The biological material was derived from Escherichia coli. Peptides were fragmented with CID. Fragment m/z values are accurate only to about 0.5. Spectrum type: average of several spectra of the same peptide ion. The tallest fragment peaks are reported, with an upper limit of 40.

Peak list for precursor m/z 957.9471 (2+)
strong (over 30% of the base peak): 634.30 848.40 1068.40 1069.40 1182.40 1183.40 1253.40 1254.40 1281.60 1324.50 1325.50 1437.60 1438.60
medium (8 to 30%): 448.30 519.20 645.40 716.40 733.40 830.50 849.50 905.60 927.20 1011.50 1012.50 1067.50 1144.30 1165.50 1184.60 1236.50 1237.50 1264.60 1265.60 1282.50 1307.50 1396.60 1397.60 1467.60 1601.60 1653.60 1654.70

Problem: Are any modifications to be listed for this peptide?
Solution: Nope.

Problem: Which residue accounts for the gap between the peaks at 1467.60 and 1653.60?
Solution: Spacing 186.00 -> tryptophan (W), residue mass 186.08.

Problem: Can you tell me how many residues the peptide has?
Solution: 17 residues long.

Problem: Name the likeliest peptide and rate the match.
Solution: NSLYLAANGYDVDAWDK
ID confidence: 0.99

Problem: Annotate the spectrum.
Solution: 448.30 -> y3, 519.20 -> y4, 634.30 -> y5, 645.40 -> b6-NH3, 716.40 -> b7-NH3, 733.40 -> b7 or y6, 830.50 -> b8-NH3 or y7-H2O, 848.40 -> y7, 849.50 -> y7 M+1, 1011.50 -> y8, 1012.50 -> y8 M+1, 1067.50 -> b10, 1068.40 -> y9, 1069.40 -> y9 M+1, 1165.50 -> b11-NH3 or y10-NH3, 1182.40 -> y10, 1183.40 -> y10 M+1, 1236.50 -> y11-NH3, 1237.50 -> y11-NH3 M+1, 1253.40 -> y11, 1254.40 -> y11 M+1, 1264.60 -> b12-NH3, 1281.60 -> b12, 1282.50 -> b12 M+1, 1307.50 -> y12-NH3, 1324.50 -> y12, 1325.50 -> y12 M+1, 1396.60 -> b13, 1397.60 -> b13 M+1, 1437.60 -> y13, 1467.60 -> b14, 1653.60 -> b15, 1654.70 -> b15 M+1

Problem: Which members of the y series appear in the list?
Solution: y3, y4, y5, y7, y8, y9, y10, y11, y12 and y13.

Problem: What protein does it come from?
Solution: Tellurite methyltransferase (tehB, P25397), residues 44 to 60.